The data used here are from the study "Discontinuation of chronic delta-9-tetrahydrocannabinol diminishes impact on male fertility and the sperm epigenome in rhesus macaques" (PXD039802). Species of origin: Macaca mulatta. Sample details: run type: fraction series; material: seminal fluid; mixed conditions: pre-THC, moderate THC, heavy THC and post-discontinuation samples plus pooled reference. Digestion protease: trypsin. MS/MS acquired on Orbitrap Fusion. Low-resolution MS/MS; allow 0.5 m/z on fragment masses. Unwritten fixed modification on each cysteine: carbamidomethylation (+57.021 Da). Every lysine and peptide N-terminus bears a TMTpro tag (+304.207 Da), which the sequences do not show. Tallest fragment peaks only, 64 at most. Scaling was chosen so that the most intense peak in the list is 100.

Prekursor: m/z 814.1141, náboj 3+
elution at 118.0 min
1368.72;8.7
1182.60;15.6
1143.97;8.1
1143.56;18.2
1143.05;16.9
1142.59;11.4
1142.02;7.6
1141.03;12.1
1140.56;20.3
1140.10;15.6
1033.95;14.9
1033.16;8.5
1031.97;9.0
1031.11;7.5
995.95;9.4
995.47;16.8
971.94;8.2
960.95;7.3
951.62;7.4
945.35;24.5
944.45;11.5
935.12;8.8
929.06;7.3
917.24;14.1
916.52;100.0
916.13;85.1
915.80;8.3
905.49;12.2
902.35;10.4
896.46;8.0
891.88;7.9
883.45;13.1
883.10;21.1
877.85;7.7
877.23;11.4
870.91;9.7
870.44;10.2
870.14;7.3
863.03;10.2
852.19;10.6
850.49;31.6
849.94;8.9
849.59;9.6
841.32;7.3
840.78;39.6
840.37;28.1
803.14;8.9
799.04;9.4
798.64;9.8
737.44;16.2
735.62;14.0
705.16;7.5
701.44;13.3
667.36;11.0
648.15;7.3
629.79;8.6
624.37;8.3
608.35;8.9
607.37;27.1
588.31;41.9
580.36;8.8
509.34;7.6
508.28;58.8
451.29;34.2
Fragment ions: y1+ at 451.29; y2+ at 588.31; y3+ at 701.44; y5+ at 944.45; y7++ at 629.79; b3+ at 624.37; b4+ at 737.44; b5+ at 850.49; b6+ at 951.62; b8+ at 1182.60; b9+ at 1368.72; b12++ at 870.44; b14++ at 995.47; y14-H2O++ at 1031.11
Call: GYVLITCAWQNEIHK
How sure: 99%
Other contenders: none in contention
Formula: C99[13C]14H176N24[15N]4O29S | Error: -1.0 ppm